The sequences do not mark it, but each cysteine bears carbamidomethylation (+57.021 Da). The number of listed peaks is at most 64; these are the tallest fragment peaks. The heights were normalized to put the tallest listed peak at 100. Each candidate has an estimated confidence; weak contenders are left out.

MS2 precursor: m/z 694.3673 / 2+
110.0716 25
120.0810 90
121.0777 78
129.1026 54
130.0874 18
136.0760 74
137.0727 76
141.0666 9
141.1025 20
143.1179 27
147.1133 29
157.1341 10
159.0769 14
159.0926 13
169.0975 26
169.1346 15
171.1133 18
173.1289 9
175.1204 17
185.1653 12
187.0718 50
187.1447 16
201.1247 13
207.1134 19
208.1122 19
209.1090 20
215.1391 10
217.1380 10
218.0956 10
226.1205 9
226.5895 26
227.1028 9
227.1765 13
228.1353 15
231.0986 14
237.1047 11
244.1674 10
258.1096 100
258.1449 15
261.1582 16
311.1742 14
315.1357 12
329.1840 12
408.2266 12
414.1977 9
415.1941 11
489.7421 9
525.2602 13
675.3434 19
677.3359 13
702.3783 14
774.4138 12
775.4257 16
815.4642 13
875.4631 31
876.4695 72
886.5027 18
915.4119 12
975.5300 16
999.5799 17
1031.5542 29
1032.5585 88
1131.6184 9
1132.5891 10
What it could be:
1. ADAVGVTVD(-18.01)GLFNK, 85%
Monoisotopic mass: 1386.7143 Da
Matched intensity: 34%
Backbone bonds with an ion: 10 of 13
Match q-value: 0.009
Neutral mass: 1386.720 Da
Order not shown by the fragments: A1-D2, D9-L11
Ion assignments:
- 120.0810: F immonium
- 129.1026: y1-H2O+
- 130.0874: y1-NH3+
- 147.1133: y1+
- 159.0769: a2+
- 187.0718: b2+
- 228.1353: internal AVG
- 258.1096: b3+
- 258.1449: internal GVT
- 261.1582: y2+
- 408.2266: y3+
- 414.1977: b5+
- 675.3434: y6+
- 774.4138: y7+
- 875.4631: y8+
- 1031.5542: y10+

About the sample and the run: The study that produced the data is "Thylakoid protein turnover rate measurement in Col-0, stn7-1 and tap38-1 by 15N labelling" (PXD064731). The sample is from Arabidopsis thaliana. Conditions of this sample: strain: Col-0; genotype: wild type; treatment: 15N metabolic labelling. The protein sample was treated with trypsin for digestion. The instrument was Orbitrap Exploris 240, and the fragmentation method was HCD.